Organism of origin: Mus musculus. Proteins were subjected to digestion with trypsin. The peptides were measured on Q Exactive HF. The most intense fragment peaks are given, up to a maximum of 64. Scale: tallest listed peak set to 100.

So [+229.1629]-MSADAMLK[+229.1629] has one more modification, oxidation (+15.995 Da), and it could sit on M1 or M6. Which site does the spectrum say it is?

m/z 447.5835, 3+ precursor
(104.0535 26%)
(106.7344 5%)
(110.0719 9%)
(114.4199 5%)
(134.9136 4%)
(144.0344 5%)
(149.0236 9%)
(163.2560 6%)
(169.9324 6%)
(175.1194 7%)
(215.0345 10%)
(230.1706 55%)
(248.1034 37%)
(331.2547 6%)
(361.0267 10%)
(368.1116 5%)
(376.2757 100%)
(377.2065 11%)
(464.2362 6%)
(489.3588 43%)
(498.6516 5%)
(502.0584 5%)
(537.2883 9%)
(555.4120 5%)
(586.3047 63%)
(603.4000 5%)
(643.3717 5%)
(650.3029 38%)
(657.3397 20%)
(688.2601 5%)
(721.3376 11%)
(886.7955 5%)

When tested against b1 at 377.2065, b4 at 650.3029 and b5 at 721.3376, the placement at M1 holds and the placement at M6 does not. So it is M1: [+229.1629]-M[+15.9949]SADAMLK[+229.1629].

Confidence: almost certain, 99%
Ion assignments:
m/z 104.0535: imm(M)
m/z 230.1706: whole tag
m/z 376.2757: y1
m/z 377.2065: b1
m/z 464.2362: b2
m/z 489.3588: y2
m/z 586.3047: b4-CH4SO
m/z 650.3029: b4
m/z 657.3397: b5-CH4SO
m/z 721.3376: b5